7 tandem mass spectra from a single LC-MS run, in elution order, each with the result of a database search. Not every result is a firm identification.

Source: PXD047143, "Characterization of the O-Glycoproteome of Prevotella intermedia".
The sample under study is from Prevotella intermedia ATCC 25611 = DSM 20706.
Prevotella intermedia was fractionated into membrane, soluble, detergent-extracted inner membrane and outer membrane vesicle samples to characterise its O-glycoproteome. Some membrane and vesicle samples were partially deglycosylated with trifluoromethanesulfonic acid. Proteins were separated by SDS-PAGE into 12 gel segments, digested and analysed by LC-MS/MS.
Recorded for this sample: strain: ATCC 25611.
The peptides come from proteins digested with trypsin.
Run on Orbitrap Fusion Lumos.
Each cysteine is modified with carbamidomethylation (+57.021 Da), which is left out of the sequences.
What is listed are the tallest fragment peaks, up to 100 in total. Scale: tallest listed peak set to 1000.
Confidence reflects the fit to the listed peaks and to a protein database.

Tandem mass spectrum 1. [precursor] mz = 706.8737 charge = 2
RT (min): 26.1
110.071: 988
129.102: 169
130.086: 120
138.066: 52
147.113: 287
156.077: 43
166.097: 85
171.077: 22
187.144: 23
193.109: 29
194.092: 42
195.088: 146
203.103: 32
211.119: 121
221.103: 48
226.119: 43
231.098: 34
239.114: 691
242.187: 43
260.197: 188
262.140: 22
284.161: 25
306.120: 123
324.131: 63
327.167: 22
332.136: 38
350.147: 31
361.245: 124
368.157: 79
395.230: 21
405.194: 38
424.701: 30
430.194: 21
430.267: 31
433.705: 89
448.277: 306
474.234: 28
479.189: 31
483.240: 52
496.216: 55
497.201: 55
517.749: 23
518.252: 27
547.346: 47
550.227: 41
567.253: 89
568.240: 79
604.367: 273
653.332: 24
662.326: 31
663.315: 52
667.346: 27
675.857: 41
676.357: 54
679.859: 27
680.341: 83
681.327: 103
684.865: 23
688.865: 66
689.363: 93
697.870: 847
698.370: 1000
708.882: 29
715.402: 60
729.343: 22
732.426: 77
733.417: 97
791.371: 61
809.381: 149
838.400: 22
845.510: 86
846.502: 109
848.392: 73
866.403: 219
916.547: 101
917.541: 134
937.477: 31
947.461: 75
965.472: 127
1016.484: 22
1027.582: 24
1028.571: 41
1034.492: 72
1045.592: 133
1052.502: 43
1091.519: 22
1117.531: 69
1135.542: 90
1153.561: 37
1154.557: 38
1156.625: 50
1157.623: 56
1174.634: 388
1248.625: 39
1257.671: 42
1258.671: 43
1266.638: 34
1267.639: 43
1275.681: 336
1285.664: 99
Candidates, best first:
1) HTEQ(+0.98)ALQGVSTLK	fair
2) HTEQALQ(+0.98)GVSTLK	speculative
The site of the modification is ambiguous.
Annotation for the leading candidate: 698.370 = precursor-H2O++ M+1; 110.071 = immonium H; 697.870 = precursor-H2O++; 239.114 = b2+; 1174.634 = y11+; 1275.681 = y12+; 448.277 = y4+; 147.113 = y1+; 604.367 = y6+; 866.403 = b8+; 260.197 = y2+; 129.102 = y1-H2O+; 809.381 = b7+; 1045.592 = y10+; 965.472 = b9+; 361.245 = y3+; 211.119 = a2+; 130.086 = y1-NH3+; 681.327 = b6+; 916.547 = y9+; 1135.542 = b11-H2O+; 433.705 = b8++; 845.510 = y8+; 568.240 = b5+; 368.157 = b3+; 732.426 = y7+; 947.461 = b9-H2O+; 848.392 = b8-H2O+; 1034.492 = b10-H2O+; 791.371 = b7-H2O+; 715.402 = y7-NH3+; 1157.623 = y11-H2O+ M+1; 497.201 = b4+; 483.240 = b9++; 663.315 = b6-H2O+; 1156.625 = y11-H2O+; 221.103 = b2-H2O+; 547.346 = y5+; 1052.502 = b10+; 1258.671 = y12-H2O+ M+1; 1267.639 = b12+ M+1; 242.187 = y2-H2O+; 1257.671 = y12-H2O+; 1028.571 = y10-NH3+; 550.227 = b5-H2O+; 1248.625 = b12-H2O+; 1154.557 = b11+ M+1; 405.194 = b7++; 1153.561 = b11+; 231.098 = int TE; 1266.638 = b12+; 203.103 = int TE-CO; 430.267 = y4-H2O+; 937.477 = a9+; 350.147 = b3-H2O+; 479.189 = b4-H2O+; 424.701 = b8-H2O++; 474.234 = b9-H2O++; 518.252 = b10-H2O++ M+1; 1027.582 = y10-H2O+; 517.749 = b10-H2O++

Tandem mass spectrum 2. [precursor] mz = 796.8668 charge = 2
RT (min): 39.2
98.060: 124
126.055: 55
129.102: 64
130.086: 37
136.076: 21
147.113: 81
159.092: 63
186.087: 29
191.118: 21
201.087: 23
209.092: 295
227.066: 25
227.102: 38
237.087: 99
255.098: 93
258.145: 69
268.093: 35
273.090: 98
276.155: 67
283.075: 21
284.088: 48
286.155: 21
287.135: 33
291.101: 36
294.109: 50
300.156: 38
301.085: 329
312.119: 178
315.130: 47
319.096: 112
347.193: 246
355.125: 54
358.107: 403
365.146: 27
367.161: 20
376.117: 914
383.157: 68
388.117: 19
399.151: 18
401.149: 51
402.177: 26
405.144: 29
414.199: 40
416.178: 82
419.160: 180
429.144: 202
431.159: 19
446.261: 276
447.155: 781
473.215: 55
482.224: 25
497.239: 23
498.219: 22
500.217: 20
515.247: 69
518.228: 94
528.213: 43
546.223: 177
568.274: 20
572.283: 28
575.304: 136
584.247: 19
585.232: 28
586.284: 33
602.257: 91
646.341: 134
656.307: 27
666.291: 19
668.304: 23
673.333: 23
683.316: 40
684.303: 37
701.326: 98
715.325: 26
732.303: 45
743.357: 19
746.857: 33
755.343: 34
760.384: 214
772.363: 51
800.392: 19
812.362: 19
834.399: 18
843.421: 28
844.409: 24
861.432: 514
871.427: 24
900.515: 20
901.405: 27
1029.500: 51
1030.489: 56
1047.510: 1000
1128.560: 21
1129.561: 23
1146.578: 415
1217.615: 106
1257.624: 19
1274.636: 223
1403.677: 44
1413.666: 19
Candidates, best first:
1) (+42.01)-M(+15.99)EGAVWTNAEVAEK	good
Annotation: 1047.510 = y9+; 376.117 = b3+; 447.155 = b4+; 861.432 = y8+; 1146.578 = y10+; 358.107 = b3-H2O+; 301.085 = b2-H2O+; 446.261 = y4+; 347.193 = y3+; 1274.636 = y12+; 760.384 = y7+; 429.144 = b4-H2O+; 419.160 = a4+; 312.119 = b3-CH4SO+; 546.223 = b5+; 575.304 = y5+; 646.341 = y6+; 319.096 = b2+; 1217.615 = y11+; 518.228 = a5+; 255.098 = b2-CH4SO+; 416.178 = int TNAE; 147.113 = y1+; 258.145 = y2-H2O+; 383.157 = b4-CH4SO+; 276.155 = y2+; 129.102 = y1-H2O+; 159.092 = immonium W; 1030.489 = y9-NH3+; 473.215 = int WTNA; 1029.500 = y9-H2O+; 315.130 = int NAE; 732.303 = b6+; 1403.677 = y13+; 528.213 = b5-H2O+; 414.199 = int NAEV; 300.156 = int AEV; 130.086 = y1-NH3+; 291.101 = a2+; 287.135 = int TNA; 186.087 = int NA; 843.421 = y8-H2O+; 402.177 = int WTN; 482.224 = b5-CH4SO+; 844.409 = y8-NH3+; 201.087 = int AE; 1129.561 = y10-NH3+; 668.304 = b6-CH4SO+; 286.155 = int VW; 1128.560 = y10-H2O+; 743.357 = y7-NH3+

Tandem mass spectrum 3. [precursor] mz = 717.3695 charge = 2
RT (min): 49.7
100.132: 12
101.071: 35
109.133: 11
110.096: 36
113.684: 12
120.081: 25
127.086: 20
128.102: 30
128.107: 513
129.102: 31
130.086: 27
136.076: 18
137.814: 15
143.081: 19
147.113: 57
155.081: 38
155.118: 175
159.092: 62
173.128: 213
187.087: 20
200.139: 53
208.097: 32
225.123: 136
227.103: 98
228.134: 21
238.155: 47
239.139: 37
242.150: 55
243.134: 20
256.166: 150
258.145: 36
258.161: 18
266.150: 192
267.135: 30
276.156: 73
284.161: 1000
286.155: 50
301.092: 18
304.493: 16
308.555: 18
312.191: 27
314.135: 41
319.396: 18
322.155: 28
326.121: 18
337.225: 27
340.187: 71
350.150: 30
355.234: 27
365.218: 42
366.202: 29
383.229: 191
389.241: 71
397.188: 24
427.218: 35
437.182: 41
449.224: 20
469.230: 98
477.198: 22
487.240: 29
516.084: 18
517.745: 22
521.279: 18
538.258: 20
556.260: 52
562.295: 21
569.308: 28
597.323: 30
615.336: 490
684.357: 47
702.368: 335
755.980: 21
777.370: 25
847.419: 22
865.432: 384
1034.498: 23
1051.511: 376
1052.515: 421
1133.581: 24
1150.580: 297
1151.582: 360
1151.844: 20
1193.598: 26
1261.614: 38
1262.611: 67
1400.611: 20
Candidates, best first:
1) (+42.01)-LQVWYSPELEK	good
Annotation: 284.161 = b2+; 128.107 = a1+; 615.336 = y5+; 1052.515 = y8+ M+1; 865.432 = y7+; 1051.511 = y8+; 1151.582 = y9+ M+1; 702.368 = y6+; 1150.580 = y9+; 266.150 = b2-H2O+; 383.229 = b3+; 256.166 = a2+; 225.123 = int EL-H2O; 227.103 = int PE; 469.230 = int PELE; 276.156 = y2+; 389.241 = y3+; 340.187 = int PEL; 159.092 = immonium W; 147.113 = y1+; 200.139 = int QV-CO; 286.155 = int VW; 684.357 = y6-H2O+; 365.218 = b3-H2O+; 314.135 = int SPE; 437.182 = int WYS; 1261.614 = y10-NH3+; 258.145 = y2-H2O+; 427.218 = int SPEL; 101.071 = immonium Q; 129.102 = y1-H2O+; 350.150 = int WY; 267.135 = b2-NH3+; 597.323 = y5-H2O+; 366.202 = b3-NH3+; 322.155 = int WY-CO; 569.308 = b4+; 355.234 = a3+; 130.086 = y1-NH3+; 847.419 = y7-H2O+; 477.198 = int YSPE; 517.745 = y8-NH3++; 228.134 = int QV; 243.134 = int EL; 258.161 = int VW-CO; 136.076 = immonium Y

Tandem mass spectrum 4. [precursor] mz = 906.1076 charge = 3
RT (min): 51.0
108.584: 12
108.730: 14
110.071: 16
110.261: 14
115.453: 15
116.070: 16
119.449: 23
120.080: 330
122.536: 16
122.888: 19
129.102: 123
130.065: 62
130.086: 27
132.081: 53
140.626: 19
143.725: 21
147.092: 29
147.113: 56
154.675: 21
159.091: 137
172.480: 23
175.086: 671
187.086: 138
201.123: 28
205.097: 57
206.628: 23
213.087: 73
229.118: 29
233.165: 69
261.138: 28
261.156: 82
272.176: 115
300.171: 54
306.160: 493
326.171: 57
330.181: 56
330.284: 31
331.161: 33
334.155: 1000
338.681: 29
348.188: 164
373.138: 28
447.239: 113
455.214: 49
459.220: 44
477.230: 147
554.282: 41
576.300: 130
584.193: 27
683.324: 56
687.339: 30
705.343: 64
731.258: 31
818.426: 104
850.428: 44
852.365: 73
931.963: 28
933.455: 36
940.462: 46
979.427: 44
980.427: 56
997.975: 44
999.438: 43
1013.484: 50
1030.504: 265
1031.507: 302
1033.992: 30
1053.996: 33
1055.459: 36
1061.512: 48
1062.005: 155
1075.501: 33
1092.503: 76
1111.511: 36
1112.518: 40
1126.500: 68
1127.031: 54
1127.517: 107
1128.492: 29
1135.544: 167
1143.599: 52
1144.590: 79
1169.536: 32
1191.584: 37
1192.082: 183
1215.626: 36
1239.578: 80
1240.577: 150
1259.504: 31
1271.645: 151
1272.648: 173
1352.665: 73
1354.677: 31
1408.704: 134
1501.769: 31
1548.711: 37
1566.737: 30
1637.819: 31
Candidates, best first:
1) FWLFGADEN(+0.98)NIHGALPDIEVESNK	speculative
2) FWLFGADENN(+0.98)IHGALPDIEVESNK	speculative
3) FWLFGADENNIHGALPDIEVESNK isolated at M+1	speculative
The extra dalton could be deamidation or an isotope peak.
Annotation for the leading candidate: 334.155 = b2+; 306.160 = a2+; 120.080 = immonium F; 1031.507 = y9+ M+1; 1030.504 = y9+; 1192.082 = y22++; 1272.648 = y12+ M+1; 1135.544 = y21++; 348.188 = y3+; 1062.005 = y20++; 1271.645 = y12+; 477.230 = y4+; 159.091 = immonium W; 1408.704 = y13+; 576.300 = y5+; 129.102 = y1-H2O+; 272.176 = int WL-CO; 447.239 = b3+; 818.426 = y7+; 261.156 = y2+; 213.087 = int PD; 705.343 = y6+; 205.097 = int FG; 326.171 = int LPD; 683.324 = int PDIEVE; 147.113 = y1+; 330.181 = y3-H2O+; 1127.031 = y21-NH3++; 300.171 = int WL; 1143.599 = y10+; 1013.484 = y9-NH3+; 455.214 = int PDIE; 940.462 = y17++; 459.220 = y4-H2O+; 997.975 = y18++; 554.282 = int PDIEV; 933.455 = y8+; 331.161 = y3-NH3+; 687.339 = y6-H2O+; 229.118 = int DI; 201.123 = int DI-CO; 373.138 = int GADE; 130.086 = y1-NH3+; 110.071 = immonium H

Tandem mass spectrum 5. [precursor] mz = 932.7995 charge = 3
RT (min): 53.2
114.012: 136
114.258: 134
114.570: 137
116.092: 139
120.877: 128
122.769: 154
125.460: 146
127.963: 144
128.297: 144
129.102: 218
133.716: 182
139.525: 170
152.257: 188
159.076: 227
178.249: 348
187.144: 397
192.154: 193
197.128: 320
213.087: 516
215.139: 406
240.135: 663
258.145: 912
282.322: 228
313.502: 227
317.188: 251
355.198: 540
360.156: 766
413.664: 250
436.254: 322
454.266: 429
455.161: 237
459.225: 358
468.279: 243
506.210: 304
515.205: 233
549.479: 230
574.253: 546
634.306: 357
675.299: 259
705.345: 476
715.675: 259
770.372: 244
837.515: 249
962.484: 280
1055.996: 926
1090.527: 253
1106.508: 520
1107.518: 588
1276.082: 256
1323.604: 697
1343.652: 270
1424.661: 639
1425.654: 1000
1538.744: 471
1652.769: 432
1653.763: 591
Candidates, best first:
1) VGTLTLTPDFVDITAEW(+31.99)SIAKDEDK	speculative
Annotation: 1425.654 = y12+ M+1; 1055.996 = y18++; 258.145 = b3+; 360.156 = int PDF; 1323.604 = y11+; 240.135 = b3-H2O+; 1424.661 = y12+; 1653.763 = y14+ M+1; 574.253 = int PDFVD; 705.345 = y6+; 1652.769 = y14+; 454.266 = b5-H2O+; 459.225 = int PDFV; 634.306 = y5+; 506.210 = y4+; 129.102 = a2+

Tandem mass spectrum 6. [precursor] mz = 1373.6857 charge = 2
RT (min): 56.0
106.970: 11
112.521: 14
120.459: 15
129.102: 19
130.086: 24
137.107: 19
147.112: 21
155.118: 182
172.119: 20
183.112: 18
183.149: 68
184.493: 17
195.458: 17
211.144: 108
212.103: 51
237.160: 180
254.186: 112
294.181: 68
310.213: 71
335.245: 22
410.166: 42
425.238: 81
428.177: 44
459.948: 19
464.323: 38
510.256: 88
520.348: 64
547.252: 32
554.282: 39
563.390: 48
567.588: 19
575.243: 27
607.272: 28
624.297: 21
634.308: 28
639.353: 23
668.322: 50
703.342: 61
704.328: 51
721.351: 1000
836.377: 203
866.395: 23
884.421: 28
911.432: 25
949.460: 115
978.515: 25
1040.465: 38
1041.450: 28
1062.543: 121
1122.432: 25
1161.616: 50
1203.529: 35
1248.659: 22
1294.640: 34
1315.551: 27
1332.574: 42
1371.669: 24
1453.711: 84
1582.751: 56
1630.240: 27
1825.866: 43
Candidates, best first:
1) (+26.02)-VKPLVDENGWEYEVLLDPNSEFK	fair
Annotation: 721.351 = y6+; 836.377 = y7+; 237.160 = b2-NH3+; 1062.543 = y9+; 949.460 = y8+; 254.186 = b2+; 211.144 = int PL; 510.256 = y4+; 1453.711 = y12+; 425.238 = int PLVD; 310.213 = int PLV; 183.149 = int PL-CO; 294.181 = y2+; 703.342 = y6-H2O+; 1582.751 = y13+; 704.328 = y6-NH3+; 212.103 = int PN; 1161.616 = y10+; 668.322 = int PLVDEN; 563.390 = b5+; 428.177 = int PNSE; 1825.866 = y15+; 554.282 = int PLVDE; 464.323 = b4+; 607.272 = y5-NH3+; 575.243 = int PNSEF; 978.515 = b9+; 130.086 = y1-NH3+; 624.297 = y5+; 147.112 = y1+; 129.102 = y1-H2O+

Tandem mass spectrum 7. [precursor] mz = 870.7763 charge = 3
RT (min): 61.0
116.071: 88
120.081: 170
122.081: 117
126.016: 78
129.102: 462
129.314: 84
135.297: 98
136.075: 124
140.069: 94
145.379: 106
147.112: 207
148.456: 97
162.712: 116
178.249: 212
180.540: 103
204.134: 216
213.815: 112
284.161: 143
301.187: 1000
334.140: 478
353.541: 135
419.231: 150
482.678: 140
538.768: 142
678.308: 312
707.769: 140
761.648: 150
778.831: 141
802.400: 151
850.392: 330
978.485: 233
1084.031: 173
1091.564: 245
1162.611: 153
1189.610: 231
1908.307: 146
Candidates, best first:
1) FEGIKDALDSIMQAIKDAGYE(+14.02)PGK	speculative
2) FEGIKDALDSIMQAIKD(+14.02)AGYEPGK	speculative
The site of the modification is ambiguous.
Annotation for the leading candidate: 301.187 = y3+; 334.140 = b3+; 129.102 = y1-H2O+; 850.392 = y8+; 1091.564 = y10+; 978.485 = y9+; 1189.610 = b11+; 204.134 = y2+; 147.112 = y1+; 1084.031 = b20++; 120.081 = immonium F; 1162.611 = y11+; 802.400 = y15-H2O++; 284.161 = y3-NH3+; 538.768 = b10++; 136.075 = immonium Y